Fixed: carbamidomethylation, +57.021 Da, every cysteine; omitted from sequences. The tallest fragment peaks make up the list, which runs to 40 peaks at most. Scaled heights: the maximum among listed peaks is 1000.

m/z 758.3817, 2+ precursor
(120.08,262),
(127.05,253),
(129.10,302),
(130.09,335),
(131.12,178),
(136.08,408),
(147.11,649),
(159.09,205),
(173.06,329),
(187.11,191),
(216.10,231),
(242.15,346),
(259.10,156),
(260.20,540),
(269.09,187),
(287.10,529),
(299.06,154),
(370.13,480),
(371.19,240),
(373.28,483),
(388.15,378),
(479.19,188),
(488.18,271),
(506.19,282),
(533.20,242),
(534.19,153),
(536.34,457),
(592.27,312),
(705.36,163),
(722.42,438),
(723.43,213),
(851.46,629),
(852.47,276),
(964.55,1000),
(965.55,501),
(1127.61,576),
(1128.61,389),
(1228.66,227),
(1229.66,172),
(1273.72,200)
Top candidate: [Acetyl]-GEIHGGSNGIYKGGK, probability 0.99
PTMs: acetylation on the N-terminus; Molecular formula: C65H102N20O22; Monoisotopic mass: 1514.7478 Da; Mass error: +0.7 ppm; Source protein: Steryl-sulfatase (STS, P08842); Residues: 354-368; Observed mass: 1514.749 Da
Ions assigned: 129.10 y1-H2O, 136.08 imm. Y, 147.11 y1, 187.11 y2-NH3, 479.19 b4, 536.34 b5, 722.42 y7, 723.43 y7 13C, 851.46 b9, 852.47 b9 13C, 964.55 b10, 965.55 b10 13C, 1127.61 b11, 1128.61 b11 13C

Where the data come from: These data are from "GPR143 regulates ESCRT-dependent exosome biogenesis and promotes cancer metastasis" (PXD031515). The sample was taken from Homo sapiens. Mass spectrometer used: Q Exactive. Low-resolution MS/MS; allow 0.5 m/z on fragment masses.